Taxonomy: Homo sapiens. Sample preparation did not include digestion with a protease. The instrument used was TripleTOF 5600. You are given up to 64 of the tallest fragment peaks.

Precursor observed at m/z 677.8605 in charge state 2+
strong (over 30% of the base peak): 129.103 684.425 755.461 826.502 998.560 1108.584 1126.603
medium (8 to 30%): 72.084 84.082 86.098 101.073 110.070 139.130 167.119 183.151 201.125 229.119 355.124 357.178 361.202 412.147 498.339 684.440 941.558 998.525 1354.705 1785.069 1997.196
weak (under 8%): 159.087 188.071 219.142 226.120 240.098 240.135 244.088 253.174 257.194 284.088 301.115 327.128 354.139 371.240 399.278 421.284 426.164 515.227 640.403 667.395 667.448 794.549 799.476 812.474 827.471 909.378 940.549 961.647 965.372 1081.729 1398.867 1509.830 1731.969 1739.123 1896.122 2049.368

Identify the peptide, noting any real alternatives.
VEQGDAAPLLRW [probable]

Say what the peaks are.
* 86.098 = imm(L/I)
* 201.125 = a2
* 229.119 = b2
* 240.135 = internal AAP
* 301.115 = internal QGD
* 357.178 = b3
* 361.202 = y2
* 667.395 = y5-17
* 684.425 = y5
* 755.461 = y6
* 826.502 = y7
* 1108.584 = y10-18
* 1126.603 = y10

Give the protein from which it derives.
DENN domain-containing protein 11 (DENND11, A4D1U4), residues 2 to 13.

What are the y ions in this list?
y2, y5, y6, y7 and y10.